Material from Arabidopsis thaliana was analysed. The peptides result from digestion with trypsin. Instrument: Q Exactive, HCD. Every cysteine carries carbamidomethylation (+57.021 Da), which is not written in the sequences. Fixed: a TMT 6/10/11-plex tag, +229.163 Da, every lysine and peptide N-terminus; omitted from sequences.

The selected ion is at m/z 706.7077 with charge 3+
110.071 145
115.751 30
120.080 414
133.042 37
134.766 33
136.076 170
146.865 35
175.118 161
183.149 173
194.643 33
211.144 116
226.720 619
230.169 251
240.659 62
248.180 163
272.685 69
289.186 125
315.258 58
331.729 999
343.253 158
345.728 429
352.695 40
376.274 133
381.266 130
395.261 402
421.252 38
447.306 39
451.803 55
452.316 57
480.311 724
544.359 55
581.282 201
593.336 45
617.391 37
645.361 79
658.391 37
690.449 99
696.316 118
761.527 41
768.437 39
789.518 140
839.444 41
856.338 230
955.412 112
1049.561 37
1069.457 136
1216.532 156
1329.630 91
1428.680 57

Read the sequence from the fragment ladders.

A precursor at m/z 706.7077 with charge 3+ means a neutral mass of 2117.101 Da.

Starting from water plus a proton (19.018), the y series reads from the C-terminus:
y1 175.118: +156.100 = R
y3 421.252: +246.134 = a gap that could be F + V
y4 581.282: +160.030 = C(+57.02)
y5 696.316: +115.034 = D
y6 856.338: +160.022 = C(+57.02)
y7 955.412: +99.074 = V
y8 1069.457: +114.045 = N
y9 1216.532: +147.075 = F
y11 1428.680: +212.148 = a gap that could be L/I + V
From the final y ion to the whole peptide (MH+): 689.43 = a stretch that the mass alone does not identify

The b series goes from the N-terminus, and its starting value is a proton (1.007):
b1 343.253: +342.246 = L/I with the terminal +229.16
b2 480.311: +137.058 = H
b4 690.449: +210.138 = a gap that could be L/I + P
b5 789.518: +99.069 = V

b 789.518 plus y 1216.532 differs from the neutral mass plus two protons by 113.07 = L/I

Result: LH[210.138 Da]VLFNVCDC[246.134 Da]R, incomplete where a mass is shown. L = Leu or Ile.

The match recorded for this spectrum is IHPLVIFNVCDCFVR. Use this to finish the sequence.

PL accounts for the 210.138 gap (calc. 210.137).
FV accounts for the 246.134 gap (calc. 246.137).
Calculated mass 2117.112 Da; observed 2117.101 Da.

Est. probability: 0.99
Peak labels:
imm(H) 110.071
imm(F) 120.080
imm(C(cam)) 133.042
y1 175.118
internal PL-CO 183.149
internal PL 211.144
whole tag 230.169
b2 2+ 240.659
b3 2+ 289.186
a1 315.258
b1 343.253
b4 2+ 345.728
b5 2+ 395.261
y3 421.252
b6 2+ 451.803
a2 452.316
b2 480.311
y4 581.282
b4 690.449
y5 696.316
a5 761.527
b5 789.518
y6 856.338
y7 955.412
y8 1069.457
y9 1216.532
y11 1428.680